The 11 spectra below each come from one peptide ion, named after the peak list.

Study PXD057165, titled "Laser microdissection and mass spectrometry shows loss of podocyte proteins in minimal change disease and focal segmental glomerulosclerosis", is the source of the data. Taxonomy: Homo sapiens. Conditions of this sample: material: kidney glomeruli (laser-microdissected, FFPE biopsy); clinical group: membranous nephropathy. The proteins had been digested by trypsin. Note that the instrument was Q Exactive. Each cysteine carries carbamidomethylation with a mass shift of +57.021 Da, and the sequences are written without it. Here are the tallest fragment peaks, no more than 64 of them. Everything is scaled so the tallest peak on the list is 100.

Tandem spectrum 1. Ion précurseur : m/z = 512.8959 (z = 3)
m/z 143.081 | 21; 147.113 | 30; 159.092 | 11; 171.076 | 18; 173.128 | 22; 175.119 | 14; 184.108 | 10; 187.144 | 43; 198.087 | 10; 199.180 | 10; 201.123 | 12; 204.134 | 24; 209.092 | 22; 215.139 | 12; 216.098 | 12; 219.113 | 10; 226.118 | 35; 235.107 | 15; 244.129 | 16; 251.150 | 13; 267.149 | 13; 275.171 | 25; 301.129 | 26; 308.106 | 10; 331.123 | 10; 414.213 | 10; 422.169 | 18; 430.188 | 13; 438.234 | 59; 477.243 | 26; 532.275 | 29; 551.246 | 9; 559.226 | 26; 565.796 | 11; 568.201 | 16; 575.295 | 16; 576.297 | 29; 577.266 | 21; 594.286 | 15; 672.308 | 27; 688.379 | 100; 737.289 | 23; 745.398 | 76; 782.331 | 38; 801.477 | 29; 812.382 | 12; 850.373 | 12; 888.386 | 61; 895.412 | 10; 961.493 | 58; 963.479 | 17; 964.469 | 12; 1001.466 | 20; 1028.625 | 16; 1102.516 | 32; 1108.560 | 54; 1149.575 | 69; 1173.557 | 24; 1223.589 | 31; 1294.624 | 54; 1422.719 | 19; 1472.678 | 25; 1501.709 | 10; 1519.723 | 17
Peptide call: SNEDQSMGNWQIK (90%)
Theoretical neutral mass: 1535.6675 Da | Share of listed intensity explained: 15% | Organism: Homo sapiens | Order not shown by the fragments: S1-E3, D4-Q5, S6-M7, N9-I12
Explained peaks:
y1	147.113
immonium W	159.092
b3	331.123
y5	688.379
y6	745.398
y8	963.479

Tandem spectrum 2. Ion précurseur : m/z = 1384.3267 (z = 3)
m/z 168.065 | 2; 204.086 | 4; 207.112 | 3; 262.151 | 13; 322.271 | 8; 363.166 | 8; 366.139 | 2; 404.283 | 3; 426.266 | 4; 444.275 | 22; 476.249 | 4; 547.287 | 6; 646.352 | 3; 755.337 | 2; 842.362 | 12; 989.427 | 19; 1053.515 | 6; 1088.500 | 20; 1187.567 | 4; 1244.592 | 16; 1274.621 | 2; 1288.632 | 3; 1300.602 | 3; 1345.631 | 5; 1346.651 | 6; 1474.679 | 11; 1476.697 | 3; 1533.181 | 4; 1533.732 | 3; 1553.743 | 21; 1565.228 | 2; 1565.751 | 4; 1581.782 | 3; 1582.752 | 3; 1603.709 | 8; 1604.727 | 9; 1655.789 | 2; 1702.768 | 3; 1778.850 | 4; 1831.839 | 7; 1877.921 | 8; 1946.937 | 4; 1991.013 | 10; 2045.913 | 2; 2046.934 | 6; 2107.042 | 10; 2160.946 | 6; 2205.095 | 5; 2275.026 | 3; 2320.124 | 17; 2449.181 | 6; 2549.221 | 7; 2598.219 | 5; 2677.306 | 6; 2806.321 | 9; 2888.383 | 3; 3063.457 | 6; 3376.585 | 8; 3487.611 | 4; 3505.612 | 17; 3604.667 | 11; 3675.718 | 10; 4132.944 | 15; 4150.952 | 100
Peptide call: SFQLAVETFHQQHPQVIDVDEVEETGVVFSYNTDSR (99%)
Theoretical neutral mass: 4149.9556 Da | Share of listed intensity explained: 76% | Organism: Homo sapiens | Order not shown by the fragments: S1-Q3, T8-Q11, Q12-H13, P14-Q15, Y31-D34, S35-R36
Explained peaks:
a2	207.112
y2	262.151
b3	363.166
b4	476.249
b5	547.287
b6	646.352
y6	755.337
y7	842.362
y8	989.427
b18 2+	1053.515
y9	1088.500
y10	1187.567
y11	1244.592
b22 2+	1274.621
b11	1288.632
y12	1345.631
y13	1474.679
b13	1553.743
b28 2+	1581.782
y14	1603.709
y15	1702.768
b15	1778.850
y16	1831.839
b16	1877.921
b17	1991.013
y18	2045.913
y19	2160.946
b19	2205.095
b20	2320.124
b21	2449.181
y23	2598.219
b23	2677.306
b24	2806.321
b27	3063.457
y29	3376.585
y30-H2O	3487.611
y30	3505.612
y31	3604.667
y32	3675.718
precursor	4150.952

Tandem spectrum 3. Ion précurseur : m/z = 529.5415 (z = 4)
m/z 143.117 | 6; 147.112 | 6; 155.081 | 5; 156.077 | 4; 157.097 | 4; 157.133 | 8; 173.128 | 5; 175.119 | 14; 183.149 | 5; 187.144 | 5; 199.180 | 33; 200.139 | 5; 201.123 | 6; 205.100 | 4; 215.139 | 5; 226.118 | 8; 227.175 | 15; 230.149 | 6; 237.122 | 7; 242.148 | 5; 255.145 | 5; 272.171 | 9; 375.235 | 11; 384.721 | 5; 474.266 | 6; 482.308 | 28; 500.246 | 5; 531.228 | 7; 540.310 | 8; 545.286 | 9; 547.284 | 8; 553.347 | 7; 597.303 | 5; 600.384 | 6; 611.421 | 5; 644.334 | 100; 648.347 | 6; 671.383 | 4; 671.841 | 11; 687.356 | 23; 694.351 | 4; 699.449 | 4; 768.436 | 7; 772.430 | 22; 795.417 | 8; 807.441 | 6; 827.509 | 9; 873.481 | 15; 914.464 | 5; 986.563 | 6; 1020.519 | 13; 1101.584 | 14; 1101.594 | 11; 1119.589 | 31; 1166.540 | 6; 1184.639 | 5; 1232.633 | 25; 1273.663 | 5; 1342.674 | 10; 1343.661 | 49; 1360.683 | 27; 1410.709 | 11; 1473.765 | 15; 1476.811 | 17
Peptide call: SPQPARPGSAAVPGAAFAPIPR (90%)
Theoretical neutral mass: 2114.1385 Da | Share of listed intensity explained: 17% | Organism: Homo sapiens | Order not shown by the fragments: S1-A11, P13-G14, A15-F17, P19-I20
Explained peaks:
a2	157.097
y1	175.119
y2-NH3	255.145
y2	272.171
y4	482.308
y5	553.347
b11	1020.519
b12-H2O	1101.584
b12	1119.589
b14	1273.663

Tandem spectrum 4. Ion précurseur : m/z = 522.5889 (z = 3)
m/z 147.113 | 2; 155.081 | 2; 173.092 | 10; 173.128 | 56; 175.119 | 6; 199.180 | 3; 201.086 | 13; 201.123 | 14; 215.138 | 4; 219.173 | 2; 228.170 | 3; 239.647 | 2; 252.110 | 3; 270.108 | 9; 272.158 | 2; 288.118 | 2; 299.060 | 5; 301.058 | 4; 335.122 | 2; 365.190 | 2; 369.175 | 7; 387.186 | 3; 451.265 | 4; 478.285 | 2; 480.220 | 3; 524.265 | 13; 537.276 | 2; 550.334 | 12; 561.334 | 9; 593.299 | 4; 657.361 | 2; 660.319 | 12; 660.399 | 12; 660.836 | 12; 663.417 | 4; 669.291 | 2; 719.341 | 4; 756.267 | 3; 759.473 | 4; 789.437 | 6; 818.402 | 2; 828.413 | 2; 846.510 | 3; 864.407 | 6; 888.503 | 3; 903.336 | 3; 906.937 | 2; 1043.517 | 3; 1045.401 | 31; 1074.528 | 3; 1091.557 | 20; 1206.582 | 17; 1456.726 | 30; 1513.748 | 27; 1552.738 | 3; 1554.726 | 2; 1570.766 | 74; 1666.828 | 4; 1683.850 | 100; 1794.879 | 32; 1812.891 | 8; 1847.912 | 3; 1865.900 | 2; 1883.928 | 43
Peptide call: SHQCQDFIVYLR (90%)
Theoretical neutral mass: 1564.7456 Da | Share of listed intensity explained: 5% | Organism: Homo sapiens | Order not shown by the fragments: S1-D6, Y10-L11
Explained peaks:
y1	175.119
y3	451.265
y4	550.334
y5	663.417
b6	756.267
b7	903.336

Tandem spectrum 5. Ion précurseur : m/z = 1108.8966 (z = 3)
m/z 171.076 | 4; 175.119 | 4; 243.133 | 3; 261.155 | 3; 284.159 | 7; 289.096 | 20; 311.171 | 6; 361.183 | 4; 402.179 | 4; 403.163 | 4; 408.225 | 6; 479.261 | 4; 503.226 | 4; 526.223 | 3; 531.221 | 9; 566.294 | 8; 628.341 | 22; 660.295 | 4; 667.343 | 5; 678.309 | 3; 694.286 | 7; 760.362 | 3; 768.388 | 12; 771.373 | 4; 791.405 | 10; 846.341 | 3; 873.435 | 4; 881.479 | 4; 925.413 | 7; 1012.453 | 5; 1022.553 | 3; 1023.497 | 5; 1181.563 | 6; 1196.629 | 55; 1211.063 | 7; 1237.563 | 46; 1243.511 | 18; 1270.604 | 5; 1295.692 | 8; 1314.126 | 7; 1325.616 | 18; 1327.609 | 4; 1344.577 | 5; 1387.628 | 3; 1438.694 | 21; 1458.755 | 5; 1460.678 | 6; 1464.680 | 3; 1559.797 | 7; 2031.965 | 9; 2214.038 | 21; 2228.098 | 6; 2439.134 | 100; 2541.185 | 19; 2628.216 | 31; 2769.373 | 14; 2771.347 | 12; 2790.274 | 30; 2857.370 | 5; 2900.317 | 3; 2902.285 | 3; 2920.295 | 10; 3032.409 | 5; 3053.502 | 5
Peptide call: SALPVSPSISSAPVPVEIENLPQSPGTDQHDR (90%)
Theoretical neutral mass: 3323.6634 Da | Share of listed intensity explained: 13% | Organism: Homo sapiens | Order not shown by the fragments: S1-L3, P4-V5, S6-A12, P13-V14, P15-E19, N20-L21, P22-Q23, P25-D31
Explained peaks:
y1	175.119
y8	925.413
y9	1012.453
y11	1237.563
y13	1464.680
y18	2031.965
y20	2228.098
y27	2857.370
y29	3053.502

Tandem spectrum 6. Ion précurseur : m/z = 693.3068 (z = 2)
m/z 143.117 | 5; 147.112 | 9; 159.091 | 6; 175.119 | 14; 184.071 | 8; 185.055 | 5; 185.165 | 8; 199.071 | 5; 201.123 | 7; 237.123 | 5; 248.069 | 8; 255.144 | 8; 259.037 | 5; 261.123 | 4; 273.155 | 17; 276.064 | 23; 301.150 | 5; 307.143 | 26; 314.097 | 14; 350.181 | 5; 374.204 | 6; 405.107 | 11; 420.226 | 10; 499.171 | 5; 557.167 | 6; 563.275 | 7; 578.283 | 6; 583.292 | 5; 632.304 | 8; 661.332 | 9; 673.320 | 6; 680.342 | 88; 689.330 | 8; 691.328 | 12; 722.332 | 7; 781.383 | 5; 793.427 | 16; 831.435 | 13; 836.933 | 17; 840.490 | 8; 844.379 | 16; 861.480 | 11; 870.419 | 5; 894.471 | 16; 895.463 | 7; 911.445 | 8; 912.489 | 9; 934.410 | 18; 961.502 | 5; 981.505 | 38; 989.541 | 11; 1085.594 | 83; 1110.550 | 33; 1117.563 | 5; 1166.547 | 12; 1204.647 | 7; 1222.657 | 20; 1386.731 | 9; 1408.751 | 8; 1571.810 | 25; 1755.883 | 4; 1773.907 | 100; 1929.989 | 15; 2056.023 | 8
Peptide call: DCESTLPYICK (99%)
Theoretical neutral mass: 1384.6003 Da | Share of listed intensity explained: 32% | Organism: Homo sapiens | Order not shown by the fragments: D1-C2
Explained peaks:
y1	147.112
a2	248.069
b2	276.064
y2	307.143
int. LPY	374.204
b3	405.107
y3	420.226
y4	583.292
y5	680.342
y6	793.427
y7	894.471
y8	981.505
y9	1110.550

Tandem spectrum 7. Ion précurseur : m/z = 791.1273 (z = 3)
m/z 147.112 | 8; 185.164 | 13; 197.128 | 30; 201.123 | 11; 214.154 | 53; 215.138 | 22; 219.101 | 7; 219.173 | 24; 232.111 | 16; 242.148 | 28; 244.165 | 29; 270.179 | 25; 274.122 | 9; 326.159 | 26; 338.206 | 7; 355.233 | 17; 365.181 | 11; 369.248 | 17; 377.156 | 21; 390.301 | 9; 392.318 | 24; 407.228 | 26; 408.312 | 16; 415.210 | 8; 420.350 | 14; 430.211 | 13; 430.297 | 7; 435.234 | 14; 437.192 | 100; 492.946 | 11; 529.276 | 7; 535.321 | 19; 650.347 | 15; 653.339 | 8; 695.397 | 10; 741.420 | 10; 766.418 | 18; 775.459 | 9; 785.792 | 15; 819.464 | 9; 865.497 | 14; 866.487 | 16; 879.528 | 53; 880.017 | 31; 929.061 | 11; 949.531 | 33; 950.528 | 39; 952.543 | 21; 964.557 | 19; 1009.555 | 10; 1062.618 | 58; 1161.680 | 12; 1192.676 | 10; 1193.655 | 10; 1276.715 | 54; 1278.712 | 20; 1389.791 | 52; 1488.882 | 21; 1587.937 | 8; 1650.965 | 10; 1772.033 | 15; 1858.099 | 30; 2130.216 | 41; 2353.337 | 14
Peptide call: QILCVGLVVLDVISLVDKYPK (99%)
Theoretical neutral mass: 2370.3596 Da | Share of listed intensity explained: 57% | Organism: Homo sapiens | Order not shown by the fragments: Q1-I2, G6-L7, S14-V16
Explained peaks:
y1	147.112
int. IS	201.123
a2	214.154
b2	242.148
y2	244.165
int. VGL	270.179
int. LC	274.122
b3-NH3	338.206
b3	355.233
int. VGLV	369.248
y3	407.228
int. LCVG	430.211
y4	535.321
y5	650.347
b6-H2O	653.339
y12 2+	695.397
b7-H2O	766.418
b8-H2O	865.497
b8-NH3	866.487
y16 2+	879.528
y17 2+	929.061
y8	949.531
y8 M+1	950.528
b9-H2O	964.557
y9	1062.618
y10	1161.680
b11-H2O	1192.676
b11-NH3	1193.655
y11	1276.715
y12	1389.791
y13	1488.882
y14	1587.937
y19	2130.216

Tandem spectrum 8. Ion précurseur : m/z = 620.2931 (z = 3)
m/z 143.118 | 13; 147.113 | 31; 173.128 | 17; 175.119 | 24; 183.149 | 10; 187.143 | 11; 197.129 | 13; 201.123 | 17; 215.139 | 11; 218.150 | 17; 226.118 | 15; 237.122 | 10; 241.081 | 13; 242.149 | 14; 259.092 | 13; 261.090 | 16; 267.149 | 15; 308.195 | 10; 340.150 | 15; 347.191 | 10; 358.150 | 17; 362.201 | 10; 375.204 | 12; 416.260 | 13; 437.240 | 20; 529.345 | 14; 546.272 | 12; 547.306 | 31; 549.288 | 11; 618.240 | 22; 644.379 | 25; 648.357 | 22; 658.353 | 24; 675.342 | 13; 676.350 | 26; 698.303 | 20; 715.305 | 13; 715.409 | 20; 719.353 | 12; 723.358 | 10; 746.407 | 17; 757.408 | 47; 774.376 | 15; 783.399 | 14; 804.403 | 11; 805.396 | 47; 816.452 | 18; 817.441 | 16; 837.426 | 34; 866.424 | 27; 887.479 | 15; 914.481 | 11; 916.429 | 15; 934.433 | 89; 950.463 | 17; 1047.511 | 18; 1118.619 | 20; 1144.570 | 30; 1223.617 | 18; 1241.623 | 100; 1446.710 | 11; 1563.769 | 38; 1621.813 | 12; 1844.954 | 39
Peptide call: EEVMEPPLEEESLEAK (99%)
Theoretical neutral mass: 1857.8554 Da | Share of listed intensity explained: 42% | Organism: Homo sapiens | Order not shown by the fragments: V3-E5, S12-L13
Explained peaks:
y1	147.113
y2-NH3	201.123
y2	218.150
b2-H2O	241.081
b2	259.092
int. ME	261.090
int. PPL	308.195
b3-H2O	340.150
y3	347.191
int. EPPL	437.240
y5	547.306
b5	618.240
y6	676.350
y7	805.396
y8-H2O	916.429
y8	934.433
y9	1047.511
y10	1144.570
y11-H2O	1223.617
y11	1241.623

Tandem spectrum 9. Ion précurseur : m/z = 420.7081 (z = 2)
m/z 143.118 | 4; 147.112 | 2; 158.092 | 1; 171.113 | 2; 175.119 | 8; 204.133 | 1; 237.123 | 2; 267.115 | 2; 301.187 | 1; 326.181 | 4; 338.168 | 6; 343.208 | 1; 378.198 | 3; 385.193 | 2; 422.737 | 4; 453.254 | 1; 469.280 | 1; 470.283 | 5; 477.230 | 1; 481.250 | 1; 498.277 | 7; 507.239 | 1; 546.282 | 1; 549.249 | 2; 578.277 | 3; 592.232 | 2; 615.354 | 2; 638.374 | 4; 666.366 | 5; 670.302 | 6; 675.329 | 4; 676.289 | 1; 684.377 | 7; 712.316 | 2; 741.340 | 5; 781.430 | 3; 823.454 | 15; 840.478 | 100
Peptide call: VAYESGSK (90%)
Theoretical neutral mass: 839.4025 Da | Share of listed intensity explained: 11% | Organism: Homo sapiens | Order not shown by the fragments: S5-S7
Explained peaks:
a2	143.118
y1	147.112
b2	171.113
y4	378.198
y5	507.239
y6	670.302
b7-H2O	676.289
y7	741.340

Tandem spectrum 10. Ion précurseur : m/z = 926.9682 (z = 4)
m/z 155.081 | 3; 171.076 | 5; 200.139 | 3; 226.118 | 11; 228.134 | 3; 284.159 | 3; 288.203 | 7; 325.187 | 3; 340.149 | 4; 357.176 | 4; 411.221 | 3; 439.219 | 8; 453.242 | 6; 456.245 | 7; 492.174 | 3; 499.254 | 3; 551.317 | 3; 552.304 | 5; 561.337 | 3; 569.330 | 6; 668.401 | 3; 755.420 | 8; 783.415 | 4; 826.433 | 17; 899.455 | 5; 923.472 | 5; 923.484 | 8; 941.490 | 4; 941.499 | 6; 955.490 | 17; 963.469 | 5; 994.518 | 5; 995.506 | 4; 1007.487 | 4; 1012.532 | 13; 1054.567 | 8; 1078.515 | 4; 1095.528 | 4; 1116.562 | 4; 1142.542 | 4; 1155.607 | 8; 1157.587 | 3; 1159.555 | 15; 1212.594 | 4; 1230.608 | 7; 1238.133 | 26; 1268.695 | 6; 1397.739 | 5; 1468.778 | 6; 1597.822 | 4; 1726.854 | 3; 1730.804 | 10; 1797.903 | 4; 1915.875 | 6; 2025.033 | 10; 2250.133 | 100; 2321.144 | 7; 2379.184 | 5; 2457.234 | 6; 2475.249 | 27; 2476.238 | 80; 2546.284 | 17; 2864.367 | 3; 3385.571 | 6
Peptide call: QVEVIVDTGAM(ox)APGAPQVQAEEAELTVEAGHTATLR (99%)
Theoretical neutral mass: 3703.8363 Da | Share of listed intensity explained: 71% | Organism: Homo sapiens | Order not shown by the fragments: Q1-V2, T8-G9, P13-G14, P16-Q17, E28-A29, G30-H31, T32-T34, L35-R36
Explained peaks:
int. PG	155.081
a2	200.139
int. PQ	226.118
b2	228.134
y2	288.203
int. PQV	325.187
b3-NH3	340.149
b3	357.176
b4-NH3	439.219
int. PQVQ	453.242
b4	456.245
b5-H2O	551.317
b5-NH3	552.304
y5	561.337
b5	569.330
b6	668.401
y7	755.420
b7	783.415
y17 2+	899.455
b9-H2O	923.484
b9	941.490
y9	955.490
y18 2+	963.469
b10-H2O	994.518
b10-NH3	995.506
b10	1012.532
y10	1054.567
y21-H2O 2+	1116.562
b11-NH3	1142.542
y11	1155.607
b11	1159.555
b12-H2O	1212.594
b12	1230.608
y24 2+	1238.133
y12	1268.695
y13	1397.739
y14	1468.778
y15	1597.822
y16	1726.854
y17	1797.903
y19	2025.033
y21	2250.133
y22	2321.144
y24-H2O	2457.234
y24	2475.249
y25	2546.284

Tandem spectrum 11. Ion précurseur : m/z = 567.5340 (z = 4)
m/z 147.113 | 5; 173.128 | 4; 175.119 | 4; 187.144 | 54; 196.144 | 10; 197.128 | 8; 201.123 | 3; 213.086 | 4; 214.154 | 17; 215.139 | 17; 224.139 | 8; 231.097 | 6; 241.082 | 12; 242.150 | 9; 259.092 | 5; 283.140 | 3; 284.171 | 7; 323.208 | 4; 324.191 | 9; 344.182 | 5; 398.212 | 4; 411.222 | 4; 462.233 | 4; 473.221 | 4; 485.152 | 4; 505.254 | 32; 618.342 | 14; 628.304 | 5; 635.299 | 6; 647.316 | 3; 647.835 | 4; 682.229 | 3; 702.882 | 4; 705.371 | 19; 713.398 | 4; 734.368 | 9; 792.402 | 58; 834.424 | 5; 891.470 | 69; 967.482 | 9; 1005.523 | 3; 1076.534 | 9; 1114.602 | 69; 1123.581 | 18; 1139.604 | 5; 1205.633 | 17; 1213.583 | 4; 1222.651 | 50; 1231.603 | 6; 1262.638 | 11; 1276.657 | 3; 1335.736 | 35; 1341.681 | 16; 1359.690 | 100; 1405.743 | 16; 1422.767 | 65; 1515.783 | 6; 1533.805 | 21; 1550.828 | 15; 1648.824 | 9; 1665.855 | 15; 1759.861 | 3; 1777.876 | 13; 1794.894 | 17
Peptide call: TLEEEDQSIVRPLETENHK (99%)
Theoretical neutral mass: 2266.1077 Da | Share of listed intensity explained: 45% | Organism: Homo sapiens | Order not shown by the fragments: T1-L2, P12-E14, T15-E16
Explained peaks:
y1	147.113
int. SI-CO	173.128
a2	187.144
b2-H2O	197.128
int. SI	201.123
int. ET-H2O	213.086
b2	215.139
int. ET	231.097
int. EE-H2O	241.082
int. EE	259.092
y2	284.171
b3	344.182
y3	398.212
b4	473.221
y5	628.304
y12-H2O 2+	702.882
y8	967.482
y9	1123.581
y10-NH3	1205.633
y10	1222.651
y11	1335.736
y12-NH3	1405.743
y12	1422.767
y13-NH3	1533.805
y13	1550.828
y14-NH3	1648.824
y14	1665.855
y15-NH3	1777.876
y15	1794.894